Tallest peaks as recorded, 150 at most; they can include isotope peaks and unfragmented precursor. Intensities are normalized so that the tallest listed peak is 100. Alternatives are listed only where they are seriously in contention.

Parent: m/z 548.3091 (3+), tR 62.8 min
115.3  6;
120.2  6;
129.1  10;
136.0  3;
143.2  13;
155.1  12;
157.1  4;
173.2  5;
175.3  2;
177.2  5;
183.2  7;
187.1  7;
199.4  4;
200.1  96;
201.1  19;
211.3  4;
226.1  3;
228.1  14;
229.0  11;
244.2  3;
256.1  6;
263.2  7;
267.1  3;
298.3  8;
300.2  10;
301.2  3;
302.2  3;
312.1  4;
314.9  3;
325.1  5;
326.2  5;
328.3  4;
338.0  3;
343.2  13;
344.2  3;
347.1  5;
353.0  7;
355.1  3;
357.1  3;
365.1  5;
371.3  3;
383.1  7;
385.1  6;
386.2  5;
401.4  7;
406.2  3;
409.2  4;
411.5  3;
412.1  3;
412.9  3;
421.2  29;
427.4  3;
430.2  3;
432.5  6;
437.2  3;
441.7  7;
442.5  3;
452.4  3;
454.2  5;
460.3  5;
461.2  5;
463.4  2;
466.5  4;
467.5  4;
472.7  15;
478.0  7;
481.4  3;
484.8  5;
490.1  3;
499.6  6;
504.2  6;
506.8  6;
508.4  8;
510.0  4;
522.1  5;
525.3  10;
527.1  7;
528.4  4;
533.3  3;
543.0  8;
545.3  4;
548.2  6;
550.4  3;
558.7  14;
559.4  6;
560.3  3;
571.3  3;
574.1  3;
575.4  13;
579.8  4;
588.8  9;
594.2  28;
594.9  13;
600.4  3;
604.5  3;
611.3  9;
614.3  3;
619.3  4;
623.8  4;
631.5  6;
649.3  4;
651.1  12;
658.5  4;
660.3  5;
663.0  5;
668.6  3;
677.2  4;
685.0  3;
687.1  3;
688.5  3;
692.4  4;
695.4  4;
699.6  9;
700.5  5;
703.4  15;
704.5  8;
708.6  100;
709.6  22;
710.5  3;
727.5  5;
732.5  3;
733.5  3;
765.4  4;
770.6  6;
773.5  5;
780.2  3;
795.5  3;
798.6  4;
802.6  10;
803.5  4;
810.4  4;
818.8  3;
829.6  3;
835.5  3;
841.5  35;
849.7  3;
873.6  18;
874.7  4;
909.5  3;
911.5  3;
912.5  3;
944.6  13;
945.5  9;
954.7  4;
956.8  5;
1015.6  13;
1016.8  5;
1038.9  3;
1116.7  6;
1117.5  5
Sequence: [Carbamidomethyl]-GIDLATAAAVKDITAR [leaning, 65%]
Precursor neutral mass: 1641.905 Da
Fragment matches: 175.3 y1 +R; 460.3 y4 +ITA; 575.4 y5 +D; 703.4 y6 +K; 802.6 y7 +V; 873.6 y8 +A; 944.6 y9 +A; 1015.6 y10 +A; 508.4 y10^2; 1116.7 y11 +T; 558.7 y11^2; 594.2 y12^2 +A; 651.1 y13^2 +L; 708.6 y14^2 +D; 228.1 b2 +[Carbamidomethyl]-GI; 343.2 b3 +D; 770.6 b8; 841.5 b9 +A; 421.2 b9^2; 200.1 a2; 472.7 y9^2 or y14^3; 699.6 b14^2 or y14-18^2; 704.5 y6 M+1; 803.5 y7 M+1; 874.7 y8 M+1; 945.5 y9 M+1; 1016.8 y10 M+1; 1117.5 y11 M+1

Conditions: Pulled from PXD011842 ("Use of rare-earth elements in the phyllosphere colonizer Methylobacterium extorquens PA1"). Origin (species): Methylorubrum extorquens PA1. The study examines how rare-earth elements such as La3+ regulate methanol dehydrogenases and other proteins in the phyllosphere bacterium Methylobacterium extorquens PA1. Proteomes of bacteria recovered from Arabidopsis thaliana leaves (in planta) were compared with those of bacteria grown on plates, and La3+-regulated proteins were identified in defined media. Recorded for this sample: strain: PA1; material: bacterial cells. Peptides were produced with trypsin as the protease. Spectra were recorded on Orbitrap Fusion using HCD fragmentation. Expect fragment mass errors of up to 0.5 m/z.